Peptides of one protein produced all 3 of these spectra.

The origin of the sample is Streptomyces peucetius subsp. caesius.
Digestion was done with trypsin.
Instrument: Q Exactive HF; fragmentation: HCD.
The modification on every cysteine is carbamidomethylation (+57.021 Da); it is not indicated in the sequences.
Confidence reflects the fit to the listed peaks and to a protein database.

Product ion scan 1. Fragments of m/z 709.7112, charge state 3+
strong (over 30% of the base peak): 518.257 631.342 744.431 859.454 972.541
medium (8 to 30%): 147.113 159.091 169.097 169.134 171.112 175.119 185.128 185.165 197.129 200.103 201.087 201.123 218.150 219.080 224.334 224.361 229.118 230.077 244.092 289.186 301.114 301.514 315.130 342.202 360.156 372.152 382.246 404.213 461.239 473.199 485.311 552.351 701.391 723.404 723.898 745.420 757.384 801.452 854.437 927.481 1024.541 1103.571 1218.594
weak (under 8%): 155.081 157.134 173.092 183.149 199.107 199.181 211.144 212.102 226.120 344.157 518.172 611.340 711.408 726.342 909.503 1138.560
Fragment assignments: 147.113 y1+; 218.150 y2+; 289.186 y3+; 404.213 y4+; 461.239 y5+; 518.257 y6+; 631.342 y7+; 744.431 y8+; 859.454 y9+; 972.541 y10+; 1103.571 y11+; 1218.594 y12+; 171.112 b2+; 552.351 b6+; 909.503 b10+; 1024.541 b11+; 201.123 y2-NH3+; 1138.560 b12-NH3+; 155.081 internal-GP; 169.134 internal-PV-CO; 173.092 internal-TA; 197.129 internal-PV; 200.103 internal-AQ; 229.118 internal-LD; 230.077 internal-GGD; 244.092 internal-QD; 301.114 internal-GGDA; 315.130 internal-AQD; 342.202 internal-LDL; 360.156 internal-DML; 382.246 internal-KGPV
Proposed peptide: GIKGPVGTAQDMLDLLGGDAAK
Conf.: 0.99

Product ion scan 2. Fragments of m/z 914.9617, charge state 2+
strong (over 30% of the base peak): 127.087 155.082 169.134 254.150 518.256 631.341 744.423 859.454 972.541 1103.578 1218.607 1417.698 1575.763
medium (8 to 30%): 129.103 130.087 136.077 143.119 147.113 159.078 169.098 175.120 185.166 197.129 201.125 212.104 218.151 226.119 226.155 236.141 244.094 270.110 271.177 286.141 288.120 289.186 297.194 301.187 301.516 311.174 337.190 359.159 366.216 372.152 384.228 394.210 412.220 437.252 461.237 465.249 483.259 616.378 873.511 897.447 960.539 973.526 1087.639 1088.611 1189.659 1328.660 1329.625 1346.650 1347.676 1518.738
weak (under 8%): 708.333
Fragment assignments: 147.113 y1+; 218.151 y2+; 289.186 y3+; 461.237 y5+; 518.256 y6+; 631.341 y7+; 744.423 y8+; 859.454 y9+; 972.541 y10+; 1103.578 y11+; 1218.607 y12+; 1346.650 y13+; 1417.698 y14+; 1518.738 y15+; 1575.763 y16+; 155.082 b2+; 254.150 b3+; 311.174 b4+; 412.220 b5+; 483.259 b6+; 129.103 y1-H2O+; 130.087 y1-NH3+; 201.125 y2-NH3+; 271.177 y3-H2O+; 1328.660 y13-H2O+; 1329.625 y13-NH3+; 236.141 b3-H2O+; 394.210 b5-H2O+; 465.249 b6-H2O+; 708.333 b8-H2O+; 127.087 a2+; 226.155 a3+; 384.228 a5+; 159.078 internal-GT; 169.134 internal-PV-CO; 197.129 internal-PV; 244.094 internal-QD
Proposed peptide: GPVGTAQDMLDLLGGDAAK
Conf.: 0.99

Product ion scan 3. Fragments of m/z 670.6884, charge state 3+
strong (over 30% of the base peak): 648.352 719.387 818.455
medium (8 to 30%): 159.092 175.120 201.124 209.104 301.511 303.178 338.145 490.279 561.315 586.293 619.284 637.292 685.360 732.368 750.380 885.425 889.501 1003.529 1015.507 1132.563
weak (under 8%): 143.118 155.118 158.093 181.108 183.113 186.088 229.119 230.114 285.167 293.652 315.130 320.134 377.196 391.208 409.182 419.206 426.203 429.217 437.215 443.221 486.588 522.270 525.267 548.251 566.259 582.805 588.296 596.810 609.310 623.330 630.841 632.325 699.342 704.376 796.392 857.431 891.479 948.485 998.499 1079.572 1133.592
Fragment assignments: 175.120 y1+; 377.196 y3+; 490.279 y4+; 561.315 y5+; 648.352 y6+; 719.387 y7+; 818.455 y8+; 889.501 y9+; 1003.529 y10+; 1132.563 y11+; 630.841 y12++; 891.479 y17++; 229.119 b2+; 437.215 b4+; 566.259 b5+; 637.292 b6+; 750.380 b7+; 596.810 b11++; 158.093 y1-NH3+; 419.206 b4-H2O+; 548.251 b5-H2O+; 619.284 b6-H2O+; 732.368 b7-H2O+; 588.296 b11-NH3++; 201.124 a2+; 181.108 internal-AH-CO; 186.088 internal-NA; 209.104 internal-AH; 230.114 internal-ASA; 315.130 internal-ENA; 320.134 internal-AHE-H2O; 338.145 internal-AHE; 409.182 internal-AHEA
Proposed peptide: EVAHEAIKENAVASALAMR
Conf.: 0.99

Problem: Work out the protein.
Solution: Adenylosuccinate lyase (purB, A0ABY6I271).

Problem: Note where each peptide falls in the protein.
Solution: GIKGPVGTAQDMLDLLGGDAAK (192-213), GPVGTAQDMLDLLGGDAAK (195-213), EVAHEAIKENAVASALAMR (392-410).

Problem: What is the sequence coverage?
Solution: The protein has 480 residues and they cover 41 of them (9%).